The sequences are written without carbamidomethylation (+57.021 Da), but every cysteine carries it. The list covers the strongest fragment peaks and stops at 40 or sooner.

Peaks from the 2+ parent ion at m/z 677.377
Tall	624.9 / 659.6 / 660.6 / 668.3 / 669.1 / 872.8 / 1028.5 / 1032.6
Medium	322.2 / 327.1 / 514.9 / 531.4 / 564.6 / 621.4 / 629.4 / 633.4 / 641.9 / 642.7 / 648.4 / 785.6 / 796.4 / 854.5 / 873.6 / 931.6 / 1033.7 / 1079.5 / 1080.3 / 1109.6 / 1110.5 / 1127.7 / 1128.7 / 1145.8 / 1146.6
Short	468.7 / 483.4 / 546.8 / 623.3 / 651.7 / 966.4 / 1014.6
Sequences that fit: {"AHLTGSQSALLQK": 0.99}
Modifications: none; Formula: C58H100N18O19; Monoisotopic mass: 1352.7412 Da; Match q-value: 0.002; Precursor neutral mass: 1352.739 Da; Order not shown by the fragments: G5-Q7, S8-L10, Q12-K13
Fragment annotation:
322.2  b3+
483.4  y4-H2O+
641.9  y12++
659.6  y6+
668.3  precursor-H2O++
931.6  y9+
966.4  b10+
1014.6  y10-H2O+
1032.6  y10+
1079.5  b11+
1127.7  y11-H2O+
1128.7  y11-H2O+ isotope
1145.8  y11+

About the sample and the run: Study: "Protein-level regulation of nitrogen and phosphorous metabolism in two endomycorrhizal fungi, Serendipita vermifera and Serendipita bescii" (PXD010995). The specimen is from Serendipita vermifera MAFF 305830. The sample: method: 2D LC-MS/MS, LTQ Orbitrap. Cleaved with trypsin. Fragments were measured at unit resolution, so match them within 0.5 m/z.